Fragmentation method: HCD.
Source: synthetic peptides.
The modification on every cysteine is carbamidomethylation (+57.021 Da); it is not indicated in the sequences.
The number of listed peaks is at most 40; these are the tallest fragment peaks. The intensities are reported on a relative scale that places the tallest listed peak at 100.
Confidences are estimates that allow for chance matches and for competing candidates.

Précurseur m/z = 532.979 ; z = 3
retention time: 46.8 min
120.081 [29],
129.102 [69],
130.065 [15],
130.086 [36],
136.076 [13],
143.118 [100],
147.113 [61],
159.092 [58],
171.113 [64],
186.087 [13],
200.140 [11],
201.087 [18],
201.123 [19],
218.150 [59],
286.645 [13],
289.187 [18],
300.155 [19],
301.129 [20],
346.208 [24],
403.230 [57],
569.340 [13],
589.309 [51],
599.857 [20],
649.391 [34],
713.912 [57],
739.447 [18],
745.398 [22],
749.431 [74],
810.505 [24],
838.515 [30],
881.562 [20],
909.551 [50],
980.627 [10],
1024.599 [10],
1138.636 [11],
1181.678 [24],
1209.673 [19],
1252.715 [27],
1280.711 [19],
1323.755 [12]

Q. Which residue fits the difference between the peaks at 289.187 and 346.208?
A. The match is glycine (G): gap 57.021, residue mass 57.021.

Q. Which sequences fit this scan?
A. VAEVLRALGVWGGAAK
Estimated probability: 0.99

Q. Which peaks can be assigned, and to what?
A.
147.113 → y(1)+
218.150 → y(2)+
289.187 → y(3)+
346.208 → y(4)+
403.230 → y(5)+
589.309 → y(6)+
745.398 → y(8)+
599.857 → y(12)++
649.391 → y(13)++
713.912 → y(14)++
749.431 → y(15)++
171.113 → b(2)+
300.155 → b(3)+
739.447 → b(7)+
909.551 → b(9)+
129.102 → y(1)-H2O+
130.086 → y(1)-NH3+
200.140 → y(2)-H2O+
201.123 → y(2)-NH3+
286.645 → y(6)-NH3++
1181.678 → y(12)-NH3+
143.118 → a(2)+
881.562 → a(9)+
186.087 → internal-GGA
201.087 → internal-AE
301.129 → internal-WGG
159.092 → immonium W

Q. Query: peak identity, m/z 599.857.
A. The signal at m/z 599.857 corresponds to y(12)++, namely the last 12 residues (LRALGVWGGAAK), charge 2+.